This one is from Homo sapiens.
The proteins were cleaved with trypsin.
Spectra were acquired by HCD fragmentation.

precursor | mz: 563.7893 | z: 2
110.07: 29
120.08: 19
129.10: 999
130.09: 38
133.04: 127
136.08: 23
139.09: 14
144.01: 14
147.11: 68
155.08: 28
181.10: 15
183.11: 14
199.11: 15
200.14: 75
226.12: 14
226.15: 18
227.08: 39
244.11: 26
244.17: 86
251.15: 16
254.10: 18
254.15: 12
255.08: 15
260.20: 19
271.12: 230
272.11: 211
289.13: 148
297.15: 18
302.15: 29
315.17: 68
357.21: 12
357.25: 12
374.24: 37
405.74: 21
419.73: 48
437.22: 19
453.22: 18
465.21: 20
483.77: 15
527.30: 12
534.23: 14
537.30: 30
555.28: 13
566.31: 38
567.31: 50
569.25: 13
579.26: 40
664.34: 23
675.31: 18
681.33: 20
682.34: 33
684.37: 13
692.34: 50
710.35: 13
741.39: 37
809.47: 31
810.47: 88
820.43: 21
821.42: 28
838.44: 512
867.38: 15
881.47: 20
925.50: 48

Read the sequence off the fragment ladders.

The precursor m/z of 563.7893 at charge 2+ translates to a neutral mass of 1125.564 Da.

We read the y series from the C-terminus, starting from water plus a proton (19.018):
y1 147.11: +128.09 = K
y2 260.20: +113.09 = L/I
y3 374.24: +114.04 = N
y4 537.30: +163.06 = Y
y5 684.37: +147.07 = F
y6 741.39: +57.02 = G
y7 838.44: +97.05 = P
Gap between the last y ion and the whole peptide (MH+): 288.13 = a gap, perhaps C(+57.02) + K

b series, read from the N-terminus, beginning at a proton (1.007):
b2 289.13: +288.12 = a gap, perhaps C(+57.02) + K
b? 867.38: +578.25 = an unresolved gap
How far from the last b ion to MH+ minus water? 241.18 = a gap, perhaps K + L/I

These steps get as far as [288.12]PGFYNLK, leaving the gaps open. L stands for leucine or isoleucine, which have the same mass.

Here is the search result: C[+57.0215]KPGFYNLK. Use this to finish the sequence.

- C[+57.0215]K: calculated 288.126, observed 288.12
Total: 1125.564 Da calculated, 1125.564 Da from the precursor.

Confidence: confident
Assignments:
imm F	120.08
y1-H2O	129.10
y1-NH3	130.09
a1	133.04
imm Y	136.08
y1	147.11
internal-PG	155.08
internal-KP	226.15
y2	260.20
b2-H2O	271.12
b2-NH3	272.11
b2	289.13
internal-PGF	302.15
y3-NH3	357.21
y3	374.24
y7++	419.73
internal-PGFY	465.21
y8++	483.77
y4	537.30
prec-NH3++	555.28
internal-PGFYN	579.26
y5	684.37
internal-PGFYNL	692.34
y6	741.39
y7-NH3	821.42
y7	838.44
b7	867.38